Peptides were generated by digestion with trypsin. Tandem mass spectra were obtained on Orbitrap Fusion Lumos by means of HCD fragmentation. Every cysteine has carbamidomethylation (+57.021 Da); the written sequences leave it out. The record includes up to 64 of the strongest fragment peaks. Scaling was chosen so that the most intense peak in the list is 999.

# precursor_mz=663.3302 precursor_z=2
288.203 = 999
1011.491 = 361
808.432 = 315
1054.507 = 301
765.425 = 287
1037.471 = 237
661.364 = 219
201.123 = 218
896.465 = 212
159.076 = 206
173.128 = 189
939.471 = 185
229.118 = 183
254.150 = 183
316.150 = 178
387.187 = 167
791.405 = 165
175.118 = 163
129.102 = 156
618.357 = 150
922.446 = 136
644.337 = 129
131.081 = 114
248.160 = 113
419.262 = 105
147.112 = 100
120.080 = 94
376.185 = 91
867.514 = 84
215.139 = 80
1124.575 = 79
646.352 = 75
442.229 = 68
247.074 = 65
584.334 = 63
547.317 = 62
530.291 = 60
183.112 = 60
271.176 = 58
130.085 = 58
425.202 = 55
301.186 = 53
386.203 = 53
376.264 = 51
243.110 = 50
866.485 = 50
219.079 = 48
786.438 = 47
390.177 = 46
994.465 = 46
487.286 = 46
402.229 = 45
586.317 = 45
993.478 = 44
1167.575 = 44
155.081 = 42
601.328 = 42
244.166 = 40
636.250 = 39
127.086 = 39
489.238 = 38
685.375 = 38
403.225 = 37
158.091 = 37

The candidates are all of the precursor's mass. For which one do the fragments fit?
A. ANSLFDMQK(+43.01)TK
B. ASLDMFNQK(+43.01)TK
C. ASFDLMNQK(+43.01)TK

Candidate B. Looking at matched b and y ions, we get 5 for A, 11 for B and 7 for C.

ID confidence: 90%
Peak labels: {"808.432": "y_6", "1054.507": "y_8", "1037.471": "y_8-NH3", "661.364": "y_5", "159.076": "b_2", "939.471": "y_7", "254.150": "b_3-H2O", "316.150": "SLD internal", "387.187": "b_4", "791.405": "y_6-NH3", "129.102": "y_1-H2O", "922.446": "y_7-NH3", "644.337": "y_5-NH3", "131.081": "a_2", "248.160": "y_2", "419.262": "y_3", "147.112": "y_1", "120.080": "F immonium", "547.317": "y_4", "530.291": "y_4-NH3", "130.085": "y_1-NH3", "390.177": "FNQ internal", "402.229": "y_3-NH3", "1167.575": "y_9", "244.166": "a_3"}